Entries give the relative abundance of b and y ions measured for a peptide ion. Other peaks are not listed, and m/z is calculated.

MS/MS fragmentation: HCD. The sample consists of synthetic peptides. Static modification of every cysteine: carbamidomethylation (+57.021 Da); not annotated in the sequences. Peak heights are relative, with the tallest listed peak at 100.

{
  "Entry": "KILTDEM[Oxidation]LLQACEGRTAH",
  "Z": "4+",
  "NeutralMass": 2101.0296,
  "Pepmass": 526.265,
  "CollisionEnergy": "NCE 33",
  "mz": [156.077, 515.230, 451.201, 571.772, 700.388, 901.394, 847.423, 830.357, 415.682, 541.284, 670.327, 571.345, 628.314, 355.270, 960.507, 424.215, 227.114, 242.186, 271.146, 1029.453, 874.391, 328.162, 456.318, 335.667, 987.475, 350.697, 484.263, 601.328, 480.757, 381.517, 286.176],
  "i": [100, 18, 17, 15, 12, 12, 12, 11, 10, 10, 9, 8, 7, 6, 6, 4, 4, 4, 3, 3, 3, 2, 2, 2, 2, 1, 1, 1, 1, 1, 1],
  "assignment": ["y1", "y9++", "y8++", "y10++", "b6", "y8", "b7", "y7", "y7++", "y5", "y6", "b5", "y11++", "b3", "b8", "b7++", "y2", "b2", "y5++", "y9", "y15++", "y3", "b4", "y6++", "y17++", "b6++", "y4", "b10++", "b8++", "y10+++", "b5++"]
}

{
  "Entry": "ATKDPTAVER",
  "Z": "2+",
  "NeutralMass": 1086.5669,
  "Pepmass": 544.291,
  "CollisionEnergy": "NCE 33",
  "mz": [672.367, 787.394, 416.214, 458.248, 915.489, 175.119, 508.772, 173.092],
  "i": [100, 40, 33, 30, 13, 11, 7, 3],
  "assignment": ["y6", "y7", "b4", "y8++", "y8", "y1", "y9++", "b2"]
}

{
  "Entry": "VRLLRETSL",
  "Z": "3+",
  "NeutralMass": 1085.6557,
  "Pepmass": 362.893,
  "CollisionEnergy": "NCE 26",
  "mz": [478.288, 132.102, 434.772, 384.248, 319.727, 219.134, 369.261, 256.177],
  "i": [100, 73, 29, 9, 6, 4, 2, 1],
  "assignment": ["b8++", "y1", "b7++", "b6++", "b5++", "y2", "b3", "b2"]
}

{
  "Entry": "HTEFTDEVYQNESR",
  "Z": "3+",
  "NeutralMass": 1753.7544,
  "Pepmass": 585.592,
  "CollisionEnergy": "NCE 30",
  "mz": [796.358, 860.342, 633.295, 505.237, 731.299, 616.273, 959.411, 175.119, 262.151, 398.683, 515.225, 239.114, 391.194, 895.427, 368.156, 317.151, 1122.474, 308.640, 430.675, 561.741],
  "i": [100, 69, 66, 60, 34, 33, 32, 27, 16, 15, 13, 12, 8, 8, 7, 5, 4, 4, 3, 3],
  "assignment": ["y6", "b7", "y5", "y4", "b6", "b5", "b8", "y1", "y2", "y6++", "b4", "b2", "y3", "y7", "b3", "y5++", "b9", "b5++", "b7++", "b9++"]
}

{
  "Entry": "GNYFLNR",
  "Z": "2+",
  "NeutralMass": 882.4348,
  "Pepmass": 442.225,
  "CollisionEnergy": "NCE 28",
  "mz": [402.246, 549.314, 712.378, 172.072, 289.162, 175.119, 335.135, 356.692, 413.714],
  "i": [100, 84, 54, 34, 18, 15, 13, 12, 5],
  "assignment": ["y3", "y4", "y5", "b2", "y2", "y1", "b3", "y5++", "y6++"]
}

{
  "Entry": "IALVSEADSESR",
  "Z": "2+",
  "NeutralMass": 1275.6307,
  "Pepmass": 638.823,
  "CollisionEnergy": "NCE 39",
  "mz": [880.364, 185.128, 478.226, 979.433, 664.290, 298.213, 262.151, 793.332, 1092.517, 175.119, 593.253, 1163.554, 391.194, 397.281],
  "i": [100, 85, 45, 41, 31, 30, 26, 18, 16, 12, 12, 10, 2, 1],
  "assignment": ["y8", "b2", "y4", "y9", "y6", "b3", "y2", "y7", "y10", "y1", "y5", "y11", "y3", "b4"]
}